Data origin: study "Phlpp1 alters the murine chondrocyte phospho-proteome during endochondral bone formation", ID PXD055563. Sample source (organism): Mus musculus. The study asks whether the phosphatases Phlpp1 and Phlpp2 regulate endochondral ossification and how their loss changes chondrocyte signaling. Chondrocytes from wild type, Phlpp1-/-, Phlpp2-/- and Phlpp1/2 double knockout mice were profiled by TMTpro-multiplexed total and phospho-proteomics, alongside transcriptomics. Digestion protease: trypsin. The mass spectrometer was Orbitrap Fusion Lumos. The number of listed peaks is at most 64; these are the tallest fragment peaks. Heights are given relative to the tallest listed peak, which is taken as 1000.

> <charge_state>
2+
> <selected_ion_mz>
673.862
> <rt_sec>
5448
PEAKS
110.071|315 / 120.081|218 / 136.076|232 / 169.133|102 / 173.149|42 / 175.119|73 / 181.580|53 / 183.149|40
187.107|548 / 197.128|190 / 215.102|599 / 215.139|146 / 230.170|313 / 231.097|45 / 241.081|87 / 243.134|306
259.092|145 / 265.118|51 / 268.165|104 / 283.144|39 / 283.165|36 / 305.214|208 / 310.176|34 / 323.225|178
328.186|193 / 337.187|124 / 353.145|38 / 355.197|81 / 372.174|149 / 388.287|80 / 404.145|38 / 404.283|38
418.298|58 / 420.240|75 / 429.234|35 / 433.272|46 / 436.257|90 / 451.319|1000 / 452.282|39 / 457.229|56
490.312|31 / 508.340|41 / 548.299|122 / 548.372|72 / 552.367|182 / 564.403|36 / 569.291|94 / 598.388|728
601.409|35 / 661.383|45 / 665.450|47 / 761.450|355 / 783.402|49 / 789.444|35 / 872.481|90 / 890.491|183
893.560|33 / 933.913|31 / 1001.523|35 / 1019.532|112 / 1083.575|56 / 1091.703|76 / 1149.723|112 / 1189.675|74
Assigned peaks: 451.319 [y1], 598.388 [y2], 761.450 [y3], 890.491 [y4], 1019.532 [y5], 215.102 [b2], 328.186 [b3], 457.229 [b4], 872.481 [y4-H2O], 1001.523 [y5-H2O], 310.176 [b3-H2O], 187.107 [a2], 429.234 [a4], 215.139 [int. IE-CO], 231.097 [int. EE-CO], 241.081 [int. EE-H2O], 243.134 [int. IE], 259.092 [int. EE], 372.174 [int. IEE], 120.081 [F immonium], 136.076 [Y immonium], 305.214 [tag ion]
What it could be:
#1 DVIEEYFK(tmtpro) | 99%
Modified residues: a TMTpro tag on K8 | Formula: C57[13C]7H96N10[15N]2O19 | Calculated mass: 1345.7090 Da | Bond coverage: 6 of 7 | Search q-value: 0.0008 | Order not shown by the fragments: D1-V2